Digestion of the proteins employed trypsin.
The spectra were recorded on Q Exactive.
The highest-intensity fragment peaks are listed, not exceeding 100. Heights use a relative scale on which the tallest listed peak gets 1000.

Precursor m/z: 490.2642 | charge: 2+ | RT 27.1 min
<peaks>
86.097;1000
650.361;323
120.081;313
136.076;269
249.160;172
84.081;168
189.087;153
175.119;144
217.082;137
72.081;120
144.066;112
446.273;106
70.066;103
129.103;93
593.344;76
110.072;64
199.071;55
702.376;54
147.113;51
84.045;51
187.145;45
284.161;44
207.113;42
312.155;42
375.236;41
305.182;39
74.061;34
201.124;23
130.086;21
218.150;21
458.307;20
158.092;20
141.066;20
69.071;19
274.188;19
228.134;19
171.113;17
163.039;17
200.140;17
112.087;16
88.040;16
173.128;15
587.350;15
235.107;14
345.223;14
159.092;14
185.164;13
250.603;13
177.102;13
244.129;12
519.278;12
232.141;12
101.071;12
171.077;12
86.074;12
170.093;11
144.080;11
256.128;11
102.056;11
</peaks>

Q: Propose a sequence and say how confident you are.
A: DTIGFATVR
Posterior probability: 0.99

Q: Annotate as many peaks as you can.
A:
  72.08 Imm-V
  74.06 Imm-T
  86.10 Imm-L/I
  88.04 a1
  112.09 Imm-R-NH3
  120.08 Imm-F
  158.09 y1-NH3
  171.11 int(IG)
  173.13 int(TV-CO)
  175.12 y1
  189.09 a2
  199.07 b2-H2O
  201.12 int(TV)
  217.08 b2
  274.19 y2
  312.16 b3-H2O
  375.24 y3
  446.27 y4
  593.34 y5
  650.36 y6

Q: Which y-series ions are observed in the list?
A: y1, y2, y3, y4, y5 and y6.

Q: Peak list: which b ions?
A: b2.

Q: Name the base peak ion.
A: The ion Imm-L/I accounts for m/z 86.097: the immonium ion of leucine or isoleucine.

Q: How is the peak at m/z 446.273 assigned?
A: m/z 446.273 is identified as y4, representing the last 4 residues (ATVR), charge 1+.